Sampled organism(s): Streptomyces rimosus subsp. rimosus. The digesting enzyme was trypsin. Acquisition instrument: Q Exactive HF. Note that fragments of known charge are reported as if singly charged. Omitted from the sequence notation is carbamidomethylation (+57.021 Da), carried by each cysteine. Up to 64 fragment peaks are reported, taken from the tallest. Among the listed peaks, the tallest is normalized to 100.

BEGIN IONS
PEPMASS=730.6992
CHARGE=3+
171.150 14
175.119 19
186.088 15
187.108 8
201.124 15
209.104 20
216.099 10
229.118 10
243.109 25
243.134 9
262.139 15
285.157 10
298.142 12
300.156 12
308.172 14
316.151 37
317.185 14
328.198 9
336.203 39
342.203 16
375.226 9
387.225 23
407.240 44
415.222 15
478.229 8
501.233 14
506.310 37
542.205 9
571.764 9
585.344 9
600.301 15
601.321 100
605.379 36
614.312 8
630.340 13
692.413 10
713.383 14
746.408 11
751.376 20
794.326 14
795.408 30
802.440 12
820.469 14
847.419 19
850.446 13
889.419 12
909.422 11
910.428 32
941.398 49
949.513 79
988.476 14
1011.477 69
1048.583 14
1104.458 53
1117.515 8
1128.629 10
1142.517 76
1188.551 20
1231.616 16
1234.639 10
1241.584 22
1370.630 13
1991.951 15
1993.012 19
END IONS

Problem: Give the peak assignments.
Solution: y2 = 262.14; y3 = 375.23; y5 = 601.32; y7 = 795.41; y8 = 910.43; y9 = 1011.48; y10 = 1142.52; y10(2+) = 571.76; y11 = 1241.58; y12 = 1370.63; y18 = 1991.95; b3 = 336.20; b4 = 407.24; b5 = 506.31; b6 = 605.38; b7 = 692.41; b8 = 820.47; b9 = 949.51; b10 = 1048.58; a2 = 171.15; internal-VS = 187.11; internal-EV-28 = 201.12; internal-HA = 209.10; internal-SQ = 216.10; internal-EV = 229.12; internal-EI = 243.13; internal-VHA = 308.17

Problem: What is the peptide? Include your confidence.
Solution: VVHAVVSQEVMTDGHPEIDK
Confidence: secure
Alternatives: none

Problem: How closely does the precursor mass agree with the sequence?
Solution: Theoretical m/z 730.7002; mass error -1.3 ppm.